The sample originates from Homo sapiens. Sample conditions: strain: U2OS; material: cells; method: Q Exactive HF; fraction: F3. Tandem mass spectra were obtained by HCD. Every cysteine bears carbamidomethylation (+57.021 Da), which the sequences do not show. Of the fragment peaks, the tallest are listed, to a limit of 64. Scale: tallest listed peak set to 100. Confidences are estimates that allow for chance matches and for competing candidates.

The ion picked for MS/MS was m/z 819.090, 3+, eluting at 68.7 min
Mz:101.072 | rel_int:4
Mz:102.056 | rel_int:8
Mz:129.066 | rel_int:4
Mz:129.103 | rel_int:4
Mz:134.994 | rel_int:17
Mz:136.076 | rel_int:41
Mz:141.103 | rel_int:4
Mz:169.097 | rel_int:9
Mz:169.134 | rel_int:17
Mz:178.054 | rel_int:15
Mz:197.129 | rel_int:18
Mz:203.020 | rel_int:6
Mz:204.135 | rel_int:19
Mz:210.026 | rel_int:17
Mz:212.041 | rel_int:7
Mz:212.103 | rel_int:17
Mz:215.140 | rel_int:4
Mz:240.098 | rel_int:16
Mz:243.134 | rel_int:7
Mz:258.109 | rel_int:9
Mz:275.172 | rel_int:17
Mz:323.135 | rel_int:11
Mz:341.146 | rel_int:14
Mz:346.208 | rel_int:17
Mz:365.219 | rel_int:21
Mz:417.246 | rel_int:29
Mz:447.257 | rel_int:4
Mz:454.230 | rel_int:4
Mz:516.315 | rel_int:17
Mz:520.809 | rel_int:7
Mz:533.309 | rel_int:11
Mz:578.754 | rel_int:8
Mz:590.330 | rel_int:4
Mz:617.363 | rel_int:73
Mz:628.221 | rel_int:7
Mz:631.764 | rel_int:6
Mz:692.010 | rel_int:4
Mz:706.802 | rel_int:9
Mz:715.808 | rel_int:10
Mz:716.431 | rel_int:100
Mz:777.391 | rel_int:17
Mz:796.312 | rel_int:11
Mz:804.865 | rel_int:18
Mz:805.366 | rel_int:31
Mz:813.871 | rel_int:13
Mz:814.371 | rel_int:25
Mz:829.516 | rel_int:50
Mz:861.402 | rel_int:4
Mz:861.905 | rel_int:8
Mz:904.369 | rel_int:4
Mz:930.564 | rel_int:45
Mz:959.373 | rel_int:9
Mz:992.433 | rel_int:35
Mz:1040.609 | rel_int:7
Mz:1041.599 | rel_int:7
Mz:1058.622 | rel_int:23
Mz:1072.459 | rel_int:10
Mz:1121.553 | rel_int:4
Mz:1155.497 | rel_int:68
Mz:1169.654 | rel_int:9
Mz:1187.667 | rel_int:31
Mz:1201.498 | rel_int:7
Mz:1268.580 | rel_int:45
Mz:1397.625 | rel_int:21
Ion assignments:
- y2, 204.135
- y3, 275.172
- y4, 346.208
- y5, 417.246
- y6, 516.315
- y7, 617.363
- y8, 716.431
- y9, 829.516
- y10, 930.564
- y11, 1058.622
- y12, 1187.667
- b2, 197.129
- b4, 365.219
- b6, 533.309
- b7, 590.330
- b11, 992.433
- b12, 1155.497
- b13, 1268.580
- b14, 1397.625
- y1-H2O, 129.103
- y11-H2O, 1040.609
- y11-NH3, 1041.599
- y11-H2O++, 520.809
- y12-H2O, 1169.654
- y23-NH3++, 1121.553
- a2, 169.134
- AG internal, 129.066
- PA-CO internal, 141.103
- PA internal, 169.097
- TL internal, 215.140
- EQ-H2O internal, 240.098
- IE internal, 243.134
- EQ internal, 258.109
- immonium Q, 101.072
- immonium E, 102.056
- immonium Y, 136.076
Possible sequences:
1. PVPAPAGGDDDYIEQTLVTVAAAGK (99%)
Modifications: none
Elemental formula: C108H171N27O38
Protein match: Transcriptional repressor protein YY1 (YY1, P25490)
Protein's organism: Homo sapiens
Observed mass: 2454.248 Da
Order taken from the database: P1-V2, P3-A4, P5-A6, G8-D11, G24-K25